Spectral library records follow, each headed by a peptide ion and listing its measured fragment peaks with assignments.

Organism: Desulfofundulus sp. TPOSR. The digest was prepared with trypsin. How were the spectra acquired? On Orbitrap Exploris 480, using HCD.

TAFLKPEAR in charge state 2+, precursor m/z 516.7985
[110.072, 0.170] [112.088, 0.083][Imm-R-NH3] [113.838, 0.063] [120.081, 0.627][Imm-F] [129.103, 0.831] [130.087, 0.166] [136.077, 0.159] [143.120, 0.083] [145.097, 0.401][a2] [147.114, 0.252]
[157.135, 0.096] [173.093, 0.307][b2] [173.130, 0.116] [175.119, 0.345][y1] [185.130, 0.087] [199.182, 0.111] [203.123, 0.089] [233.165, 0.094] [240.100, 0.093] [242.188, 0.096][internal LK]
[246.159, 0.297][y2] [258.111, 0.155] [260.199, 0.227] [272.174, 0.123][b5-H2O^2+] [300.679, 0.151][y5^2+] [320.162, 0.438][b3] [330.157, 0.086] [359.209, 0.198] [371.196, 0.130] [423.203, 0.260]
[426.231, 0.094] [430.758, 0.241][y7^2+] [431.252, 0.108] [431.754, 0.113] [433.248, 0.105][b4] [472.253, 1.000][y4] [499.288, 0.559] [500.272, 0.850] [508.291, 0.079][parent-NH3^2+] [542.275, 0.077]
[568.306, 0.172] [600.344, 0.445][y5] [619.320, 0.088] [671.319, 0.242] [681.399, 0.081] [703.344, 0.123] [707.356, 0.092] [713.442, 0.407][y6] [770.385, 0.167] [782.443, 0.087]
[807.398, 0.074] [860.497, 0.343][y7] [936.634, 0.095] [1031.625, 0.078]
Est. probability: 0.99

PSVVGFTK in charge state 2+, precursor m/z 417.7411
[102.056, 0.015] [110.072, 0.013] [116.071, 0.012] [120.081, 0.059][Imm-F] [129.103, 0.148][y1-H2O] [130.087, 0.087][y1-NH3] [136.076, 0.048] [147.114, 0.149][y1] [157.098, 0.252][a2] [159.092, 0.013]
[159.114, 0.019][internal SV-CO] [167.082, 0.111][b2-H2O] [171.150, 0.014][internal VV-CO] [175.120, 0.039] [185.093, 0.273][b2] [187.108, 0.035][internal SV] [199.145, 0.013][internal VV] [230.151, 0.051][y2-H2O] [238.157, 0.013] [248.162, 0.182][y2]
[249.125, 0.015][internal FT] [256.167, 0.040][a3] [266.152, 0.112][b3-H2O] [284.162, 0.114][b3] [286.178, 0.014][internal SVV] [288.204, 0.020] [304.167, 0.023][internal VGF] [306.146, 0.035][internal GFT] [325.189, 0.025] [343.200, 0.045][internal SVVG]
[355.236, 0.026][a4] [358.161, 0.014] [375.241, 0.020] [383.230, 0.030][b4] [387.205, 0.021] [391.200, 0.015] [395.231, 0.079][y3] [403.238, 0.016][internal VVGF] [405.213, 0.042][internal VGFT] [408.735, 0.021][parent-H2O^2+]
[422.240, 0.025][b5-H2O] [434.242, 0.023][y4-H2O] [440.252, 0.022][b5] [442.197, 0.018] [452.252, 0.316][y4] [462.275, 0.029] [471.254, 0.014] [472.256, 0.022] [490.270, 0.018] [533.309, 0.023][y5-H2O]
[551.321, 0.396][y5] [555.283, 0.020] [559.325, 0.020][a6] [569.311, 0.017][b6-H2O] [573.308, 0.018] [587.326, 0.019][b6] [591.319, 0.019] [632.379, 0.020][y6-H2O] [650.390, 0.370][y6] [650.530, 0.013]
[719.411, 0.087][y7-H2O] [720.396, 0.023][y7-NH3] [737.423, 1.000][y7] [747.410, 0.051]
Est. probability: 0.99

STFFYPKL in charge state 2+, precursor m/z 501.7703
[110.072, 0.047] [116.071, 0.340] [120.081, 0.985][Imm-F] [129.103, 0.342] [132.103, 0.060][y1] [136.077, 0.143][Imm-Y] [143.082, 0.303] [161.093, 0.400][a2] [171.078, 0.110][b2-H2O] [175.120, 0.106]
[188.101, 0.038] [189.087, 0.292][b2] [199.110, 0.088] [221.130, 0.150][internal TF-CO] [226.156, 0.590][internal PK] [227.104, 0.052] [231.114, 0.043][internal TF-H2O] [244.168, 0.043] [249.127, 0.074][internal TF] [260.198, 0.215][y2]
[261.124, 0.037][internal YP] [267.150, 0.187][internal FF-CO] [272.173, 0.451] [273.176, 0.503] [283.146, 0.041][internal FY-CO] [295.145, 0.144][internal FF] [311.140, 0.087][internal FY] [318.146, 0.195][b3-H2O] [336.159, 0.061][b3] [357.251, 1.000][y3]
[360.237, 0.042] [375.347, 0.036] [389.220, 0.087][internal YPK] [444.268, 0.037] [464.287, 0.041] [492.773, 0.067][parent-H2O^2+] [520.316, 0.431][y4] [578.371, 0.048] [667.389, 0.226][y5] [668.383, 0.093]
[738.381, 0.046] [814.455, 0.380][y6] [935.526, 0.038] [951.533, 0.041]
Est. probability: 0.99

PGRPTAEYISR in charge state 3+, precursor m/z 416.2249
[102.055, 0.213][Imm-E] [112.088, 0.034][Imm-R-NH3] [129.103, 0.105] [130.051, 0.035] [136.076, 0.454][Imm-Y] [147.077, 0.039] [158.093, 0.043][y1-NH3] [169.135, 0.062] [173.129, 0.043] [175.120, 0.188][y1]
[197.104, 0.046] [214.130, 0.047][internal GR] [217.137, 0.118] [241.150, 0.059] [245.128, 0.072][y2-NH3] [246.141, 0.058][b5-H2O^2+] [249.162, 0.062] [255.146, 0.081][b5^2+] [262.152, 0.389][y2] [269.653, 0.039][y4^2+]
[276.668, 0.226] [281.660, 0.040][b6-H2O^2+] [290.664, 0.111][b6^2+] [311.185, 0.050][b3] [328.169, 0.040] [334.691, 0.034] [341.188, 0.193] [355.186, 0.207][b7^2+] [357.225, 0.034][y3-H2O] [375.237, 0.477][y3]
[398.244, 0.049] [410.221, 0.084][parent-H2O^3+] [422.721, 0.050] [423.235, 0.038] [436.721, 0.040][b8^2+] [468.748, 0.036][y8^2+] [473.321, 0.049] [483.273, 0.049] [491.275, 0.040][b5-H2O] [509.285, 0.102][b5]
[529.274, 0.062] [536.296, 0.034] [538.300, 0.619][y4] [546.798, 0.062][y9^2+] [552.327, 0.094][a6] [553.310, 0.034] [566.300, 0.149][y10-H2O^2+] [571.321, 0.068] [575.306, 1.000][y10^2+] [580.322, 0.297][b6]
[587.349, 0.049] [588.345, 0.194] [591.310, 0.089] [612.315, 0.069] [632.339, 0.035] [649.332, 0.070][y5-H2O] [667.343, 0.246][y5] [681.373, 0.096][a7] [709.366, 0.418][b7] [719.383, 0.082]
[738.378, 0.068][y6] [844.429, 0.034][a8] [872.426, 0.103][b8] [936.482, 0.082][y8]
Est. probability: 0.99